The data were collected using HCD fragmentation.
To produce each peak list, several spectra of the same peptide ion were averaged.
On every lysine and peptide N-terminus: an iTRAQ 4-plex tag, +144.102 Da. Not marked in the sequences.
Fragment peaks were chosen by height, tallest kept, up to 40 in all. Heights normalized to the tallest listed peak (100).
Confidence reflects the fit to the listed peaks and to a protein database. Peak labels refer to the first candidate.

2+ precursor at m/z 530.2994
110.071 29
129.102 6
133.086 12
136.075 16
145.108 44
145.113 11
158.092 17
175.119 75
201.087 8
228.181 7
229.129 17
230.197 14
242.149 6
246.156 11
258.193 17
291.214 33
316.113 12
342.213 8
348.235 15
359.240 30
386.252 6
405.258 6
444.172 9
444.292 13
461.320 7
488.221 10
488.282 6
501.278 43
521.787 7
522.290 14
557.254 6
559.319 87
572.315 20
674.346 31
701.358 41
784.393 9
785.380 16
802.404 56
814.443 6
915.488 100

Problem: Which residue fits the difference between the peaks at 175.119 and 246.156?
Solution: The gap amounts to 71.037; the matching residue is alanine (A) at residue mass 71.037.

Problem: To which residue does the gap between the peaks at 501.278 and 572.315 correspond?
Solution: Taking the difference yields 71.037, in agreement with alanine (A), residue mass 71.037.

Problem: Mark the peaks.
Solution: y1 (175.119); y2 (246.156); y3 (359.240); y4 (488.282); y5 (559.319); y6 (674.346); y7 (802.404); b1 (258.193); b2 (386.252); b3 (501.278); b4 (572.315); b5 (701.358); b6 (814.443); y1-17 (158.092); y2-17 (229.129); y3-17 (342.213); y7-18 (784.393); y7-17 (785.380); a1 (230.197); p-17^2 (521.787); int(AE) (201.087); int(DAE) (316.113); int(QDAE) (444.172); tag ion (145.108)

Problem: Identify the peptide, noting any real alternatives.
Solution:
  LQDAEIAR (0.99)

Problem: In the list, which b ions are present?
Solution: b1, b2, b3, b4, b5 and b6.